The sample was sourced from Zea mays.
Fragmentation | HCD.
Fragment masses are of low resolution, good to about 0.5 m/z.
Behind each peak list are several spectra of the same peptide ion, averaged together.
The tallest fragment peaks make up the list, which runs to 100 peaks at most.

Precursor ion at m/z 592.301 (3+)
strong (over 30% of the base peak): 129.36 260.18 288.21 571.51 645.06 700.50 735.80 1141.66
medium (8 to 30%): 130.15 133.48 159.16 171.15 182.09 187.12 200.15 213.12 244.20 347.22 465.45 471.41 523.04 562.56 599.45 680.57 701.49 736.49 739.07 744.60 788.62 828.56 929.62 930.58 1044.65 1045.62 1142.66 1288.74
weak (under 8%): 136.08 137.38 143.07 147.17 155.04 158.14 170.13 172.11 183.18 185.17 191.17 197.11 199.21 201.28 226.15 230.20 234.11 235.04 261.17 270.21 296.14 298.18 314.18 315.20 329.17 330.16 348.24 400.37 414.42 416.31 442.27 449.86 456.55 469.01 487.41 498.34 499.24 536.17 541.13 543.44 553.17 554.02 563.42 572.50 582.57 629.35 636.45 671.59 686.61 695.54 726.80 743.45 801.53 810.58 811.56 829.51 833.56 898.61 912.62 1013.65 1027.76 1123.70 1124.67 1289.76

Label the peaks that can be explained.
147.17  y1+
244.20  y2+
400.37  y3+
471.41  y4+
599.45  y5+
700.50  y6+
828.56  y7+
929.62  y8+
1044.65  y9+
523.04  y9++
1141.66  y10+
571.51  y10++
1288.74  y11+
645.06  y11++
680.57  y12++
744.60  y13++
288.21  b2+
416.31  b3+
487.41  b4+
810.58  y7-H2O+
811.56  y7-NH3+
1123.70  y10-H2O+
1124.67  y10-NH3+
562.56  y10-H2O++
270.21  b2-H2O+
260.18  a2+
465.45  y8++ or b8-H2O++
159.16  imm. W
701.49  y6+ isotope
829.51  y7+ isotope
930.58  y8+ isotope
1045.62  y9+ isotope
1142.66  y10+ isotope
1289.76  y11+ isotope

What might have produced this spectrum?
TWQAFPDTQTQARPK - confident

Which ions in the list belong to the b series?
b2, b3 and b4.

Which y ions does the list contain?
y1, y2, y3, y4, y5, y6, y7, y8, y9, y10, y11, y12 and y13.